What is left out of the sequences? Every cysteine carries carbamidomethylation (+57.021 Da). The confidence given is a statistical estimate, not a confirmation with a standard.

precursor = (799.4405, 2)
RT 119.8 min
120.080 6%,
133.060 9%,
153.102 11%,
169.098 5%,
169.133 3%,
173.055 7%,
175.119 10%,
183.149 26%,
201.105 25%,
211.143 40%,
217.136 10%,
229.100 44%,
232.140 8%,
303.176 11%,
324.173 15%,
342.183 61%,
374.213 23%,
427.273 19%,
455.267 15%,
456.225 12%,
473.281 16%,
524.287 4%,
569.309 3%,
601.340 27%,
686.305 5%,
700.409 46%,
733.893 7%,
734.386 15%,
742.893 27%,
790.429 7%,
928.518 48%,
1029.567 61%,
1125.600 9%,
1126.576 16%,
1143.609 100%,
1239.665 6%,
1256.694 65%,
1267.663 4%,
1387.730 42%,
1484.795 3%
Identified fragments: 175.119 y_1, 183.149 a_2, 201.105 int. PM-CO, 211.143 b_2, 229.100 int. PM, 232.140 y_2, 303.176 y_3, 324.173 b_3-H2O, 342.183 b_3, 374.213 y_4, 427.273 a_4, 455.267 b_4, 456.225 int. PMLN, 473.281 y_5, 569.309 b_5, 601.340 y_6, 700.409 y_7, 733.893 y_14-H2O++, 734.386 y_14-NH3++, 742.893 y_14++, 790.429 prec-H2O++, 928.518 y_9, 1029.567 y_10, 1125.600 b_10, 1126.576 y_11-NH3, 1143.609 y_11, 1239.665 y_12-NH3, 1256.694 y_12, 1387.730 y_13, 1484.795 y_14
Sequence: LPMLNTEVVQVAAGR [very high]
Calculated mass: 1596.8658 Da
Mass error: +0.4 ppm
Share of listed intensity explained: 93%
Bonds covered: 13 of 14
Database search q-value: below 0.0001
Measured neutral mass: 1596.866 Da
Residues the ladder does not order: E7-V8

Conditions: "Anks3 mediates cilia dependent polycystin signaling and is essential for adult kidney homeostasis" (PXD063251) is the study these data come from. Biological source: Mus musculus. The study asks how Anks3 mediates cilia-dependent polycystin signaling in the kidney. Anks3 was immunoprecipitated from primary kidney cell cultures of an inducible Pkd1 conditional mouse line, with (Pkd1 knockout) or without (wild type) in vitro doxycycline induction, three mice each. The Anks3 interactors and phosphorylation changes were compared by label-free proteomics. Recorded for this sample: strain: Pkd1 flox/flox; Pax8rtTA; TetOCre; material: primary kidney cell culture; extract: anti-Anks3 immunoprecipitate, 75 kDa gel band. Digested with trypsin. These spectra were measured on Q Exactive Plus.